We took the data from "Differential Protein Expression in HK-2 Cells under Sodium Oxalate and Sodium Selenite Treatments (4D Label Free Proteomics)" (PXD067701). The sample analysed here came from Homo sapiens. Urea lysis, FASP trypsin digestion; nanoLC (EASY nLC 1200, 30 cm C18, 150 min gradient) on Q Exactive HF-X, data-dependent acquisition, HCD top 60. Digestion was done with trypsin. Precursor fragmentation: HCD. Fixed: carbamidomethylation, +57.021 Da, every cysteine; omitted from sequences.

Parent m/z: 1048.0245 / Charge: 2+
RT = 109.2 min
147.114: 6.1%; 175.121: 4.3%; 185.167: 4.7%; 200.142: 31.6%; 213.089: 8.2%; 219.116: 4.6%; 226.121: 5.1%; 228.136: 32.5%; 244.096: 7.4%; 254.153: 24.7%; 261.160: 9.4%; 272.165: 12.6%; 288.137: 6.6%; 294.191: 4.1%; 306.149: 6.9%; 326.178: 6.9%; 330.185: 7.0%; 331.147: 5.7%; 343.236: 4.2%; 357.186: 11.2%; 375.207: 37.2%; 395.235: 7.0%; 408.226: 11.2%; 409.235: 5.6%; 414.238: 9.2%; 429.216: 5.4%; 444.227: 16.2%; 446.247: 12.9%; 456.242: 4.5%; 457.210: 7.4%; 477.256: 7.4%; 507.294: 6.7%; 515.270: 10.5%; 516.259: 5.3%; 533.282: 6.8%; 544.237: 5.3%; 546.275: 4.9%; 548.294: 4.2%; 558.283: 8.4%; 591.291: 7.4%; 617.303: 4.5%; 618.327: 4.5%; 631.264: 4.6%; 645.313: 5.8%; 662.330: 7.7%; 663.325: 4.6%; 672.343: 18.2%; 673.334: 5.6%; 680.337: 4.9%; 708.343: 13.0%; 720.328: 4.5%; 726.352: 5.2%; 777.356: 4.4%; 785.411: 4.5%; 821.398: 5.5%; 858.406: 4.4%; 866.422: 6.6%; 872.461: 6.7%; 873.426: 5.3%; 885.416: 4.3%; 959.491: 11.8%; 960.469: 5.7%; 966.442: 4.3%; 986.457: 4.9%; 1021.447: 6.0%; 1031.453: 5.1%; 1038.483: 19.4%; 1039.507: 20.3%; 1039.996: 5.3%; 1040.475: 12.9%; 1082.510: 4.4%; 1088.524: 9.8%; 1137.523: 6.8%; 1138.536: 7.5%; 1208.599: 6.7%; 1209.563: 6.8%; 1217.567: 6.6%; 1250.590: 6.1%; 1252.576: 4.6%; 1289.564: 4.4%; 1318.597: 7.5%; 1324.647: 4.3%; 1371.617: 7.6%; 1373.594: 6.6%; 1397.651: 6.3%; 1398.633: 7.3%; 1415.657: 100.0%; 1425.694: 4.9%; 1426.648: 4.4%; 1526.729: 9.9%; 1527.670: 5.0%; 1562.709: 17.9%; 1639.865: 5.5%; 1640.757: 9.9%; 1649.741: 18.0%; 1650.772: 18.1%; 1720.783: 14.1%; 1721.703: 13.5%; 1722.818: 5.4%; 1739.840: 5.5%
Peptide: NLFASFPTEESSINYTFK
How sure: 99%
Modifications: none; Elemental formula: C97H139N21O31; Error: +19.0 ppm; Intensity explained: 49%; Backbone bonds with an ion: 15 of 17; Source protein: E3 SUMO-protein ligase RanBP2 (RANBP2, P49792); Residues: 2595-2612; Taxon: Homo sapiens; Precursor neutral mass: 2094.034 Da
Fragment annotation: y12 1415.657, b3 375.207, b2 228.136, a2 200.142, precursor-NH3++ 1039.507, y5 672.343, y14 1649.741, y13 1562.709, y15 1720.783, y12++ 708.343, b4 446.247, y8 959.491, b3-H2O 357.186, b5-H2O 515.270, y9 1088.524, int(LF) 261.160, y4 558.283, b6-H2O 662.330, y11 1318.597, y12-NH3 1398.633, y3 395.235, b5 533.282, y7 872.461, y10 1217.567, y12-H2O 1397.651, y1 147.114, b4-NH3 429.216, b6 680.337, b6-NH3 663.325, y6 785.411